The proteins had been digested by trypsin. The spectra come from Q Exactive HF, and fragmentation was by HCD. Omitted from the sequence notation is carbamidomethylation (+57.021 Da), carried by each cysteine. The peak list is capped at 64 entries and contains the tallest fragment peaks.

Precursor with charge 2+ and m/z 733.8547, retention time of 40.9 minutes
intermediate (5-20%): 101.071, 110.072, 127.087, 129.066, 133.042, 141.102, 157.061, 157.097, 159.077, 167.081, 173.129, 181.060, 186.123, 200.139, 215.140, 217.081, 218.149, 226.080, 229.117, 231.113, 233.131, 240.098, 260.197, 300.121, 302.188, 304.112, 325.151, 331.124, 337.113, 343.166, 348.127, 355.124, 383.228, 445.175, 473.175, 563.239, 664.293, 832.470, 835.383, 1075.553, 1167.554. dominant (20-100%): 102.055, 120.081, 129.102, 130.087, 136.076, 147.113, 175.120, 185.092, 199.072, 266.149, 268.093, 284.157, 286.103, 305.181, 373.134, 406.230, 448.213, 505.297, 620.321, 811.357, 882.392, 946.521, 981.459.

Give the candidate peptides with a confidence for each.
TTPSVVAFTN(+0.98)SGER
Estimated confidence: very strong, 99%

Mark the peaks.
102.055 E immonium, 120.081 F immonium, 175.120 y1, 185.092 b2-H2O, 266.149 int(PSV-H2O), 284.157 int(PSV), 286.103 int(TN(+0.98)S-H2O), 304.112 int(TN(+0.98)S), 343.166 y3-H2O, 383.228 int(PSVV), 448.213 y4, 563.239 y5, 664.293 y6, 811.357 y7, 882.392 y8, 981.459 y9, 1167.554 y11

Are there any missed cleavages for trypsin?
There are none.

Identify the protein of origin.
Heat shock protein 70 (PTTT1_LOCUS3339, A0A8J9X113), residues 16 to 29.